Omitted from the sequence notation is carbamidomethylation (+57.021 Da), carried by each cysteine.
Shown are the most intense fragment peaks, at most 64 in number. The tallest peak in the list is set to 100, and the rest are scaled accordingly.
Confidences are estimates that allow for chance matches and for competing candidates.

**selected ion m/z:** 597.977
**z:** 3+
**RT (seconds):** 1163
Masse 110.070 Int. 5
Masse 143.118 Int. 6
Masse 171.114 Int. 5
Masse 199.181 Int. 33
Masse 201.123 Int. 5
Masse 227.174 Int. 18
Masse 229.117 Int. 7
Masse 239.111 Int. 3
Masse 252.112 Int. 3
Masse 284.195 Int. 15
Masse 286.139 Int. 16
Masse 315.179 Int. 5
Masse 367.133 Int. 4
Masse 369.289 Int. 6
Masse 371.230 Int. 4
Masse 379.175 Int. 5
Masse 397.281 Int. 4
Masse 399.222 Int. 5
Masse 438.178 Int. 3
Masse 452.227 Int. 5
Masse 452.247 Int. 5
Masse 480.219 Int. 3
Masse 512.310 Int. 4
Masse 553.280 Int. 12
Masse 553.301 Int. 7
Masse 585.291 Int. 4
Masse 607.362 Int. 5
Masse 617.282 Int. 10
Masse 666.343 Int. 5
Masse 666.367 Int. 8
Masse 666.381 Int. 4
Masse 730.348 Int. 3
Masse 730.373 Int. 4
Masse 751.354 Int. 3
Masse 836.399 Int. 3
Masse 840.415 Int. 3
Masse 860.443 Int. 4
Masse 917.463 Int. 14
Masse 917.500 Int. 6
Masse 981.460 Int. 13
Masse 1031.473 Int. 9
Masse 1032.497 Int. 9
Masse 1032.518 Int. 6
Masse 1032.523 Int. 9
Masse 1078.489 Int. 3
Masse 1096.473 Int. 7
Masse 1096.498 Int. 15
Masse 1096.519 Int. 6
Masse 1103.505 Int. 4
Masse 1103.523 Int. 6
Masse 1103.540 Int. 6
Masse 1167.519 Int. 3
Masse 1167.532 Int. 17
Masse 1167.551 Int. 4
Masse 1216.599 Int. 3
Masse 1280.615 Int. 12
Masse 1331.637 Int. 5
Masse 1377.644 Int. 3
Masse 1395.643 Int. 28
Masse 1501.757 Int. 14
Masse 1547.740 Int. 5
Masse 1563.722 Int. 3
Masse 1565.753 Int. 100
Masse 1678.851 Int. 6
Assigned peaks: 379.175 = y3 | 617.282 = y5 | 730.373 = y6 | 981.460 = y9 | 1096.498 = y10 | 1167.532 = y11 | 1280.615 = y12 | 1395.643 = y13 | 1565.753 = y15 | 1678.851 = y16 | 227.174 = b2 | 284.195 = b3 | 397.281 = b4 | 512.310 = b5 | 315.179 = y3-CH4SO | 553.280 = y5-CH4SO | 666.367 = y6-CH4SO | 860.443 = y8-CH4SO | 917.463 = y9-CH4SO | 1032.497 = y10-CH4SO | 1078.489 = y10-H2O | 1103.540 = y11-CH4SO | 1331.637 = y13-CH4SO | 1377.644 = y13-H2O | 1501.757 = y15-CH4SO | 1547.740 = y15-H2O | 199.181 = a2 | 369.289 = a4 | 143.118 = int. LG-CO | 171.114 = int. LG | 201.123 = int. LD-CO | 229.117 = int. LD | 239.111 = int. TH | 252.112 = int. GGH | 286.139 = int. GLD | 367.133 = int. N(+0.98)GGH | 399.222 = int. LGLD | 110.070 = imm. H
Best hit: LLGLDLAN(+0.98)GGHLTHGM(+15.99)R 0.98
Modifications: deamidation on N8 and oxidation on M16; Formula: C76H126N24O24S; Share of listed intensity explained: 78%; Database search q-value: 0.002; Observed mass: 1790.909 Da

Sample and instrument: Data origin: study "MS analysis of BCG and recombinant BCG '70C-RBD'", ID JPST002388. Sauton medium cultures; culture filtrate and cell lysate separated by SDS-PAGE; 40 and 60 kDa bands excised, reduced, alkylated, in-gel trypsin digestion; nanoLC on TripleTOF 5600+ in data-dependent mode. Sample details: organism: Mycobacterium bovis BCG; medium: Sauton medium; extract: SDS-PAGE gel band, in-gel trypsin digest. Cleaved with trypsin. Source instrument: TripleTOF 5600.